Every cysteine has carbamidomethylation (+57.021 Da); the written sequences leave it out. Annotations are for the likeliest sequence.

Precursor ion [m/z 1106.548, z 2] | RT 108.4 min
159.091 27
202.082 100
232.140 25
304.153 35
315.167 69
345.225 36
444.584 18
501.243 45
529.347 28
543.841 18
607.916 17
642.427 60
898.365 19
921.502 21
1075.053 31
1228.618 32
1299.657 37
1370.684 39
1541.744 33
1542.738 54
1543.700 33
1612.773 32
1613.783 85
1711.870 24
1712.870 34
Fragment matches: 232.140 y2 +GR; 345.225 y3 +L; 529.347 y4 +K[+56.0262]; 642.427 y5 +I; 1541.744 y13; 1612.773 y14 +A; 1711.870 y15 +V; 202.082 b2 +SN; 315.167 b3 +I; 501.243 b4 +W; 159.091 imm. W; 1542.738 y13 13C; 1712.870 y15 13C
Possible identities:
- SNIWVAGDAACFYDIK[+56.0262]LGR: 90%
PTMs: propionylation on K16; Chemical formula: C100H150N26O29S; Monoisotopic mass: 2211.0783 Da; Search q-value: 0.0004; Observed mass: 2211.081 Da; Stretches of unproven order: S1-N2, G7-D14, G18-R19

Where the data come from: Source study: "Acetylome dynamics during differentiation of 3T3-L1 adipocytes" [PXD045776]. Organism(s): Mus musculus. The sample: strain: 3T3-L1; material: differentiating adipocyte cells; extract: acetyl-lysine peptide immunoaffinity enrichment. Peptides were produced with trypsin as the protease. MS used: Q Exactive HF.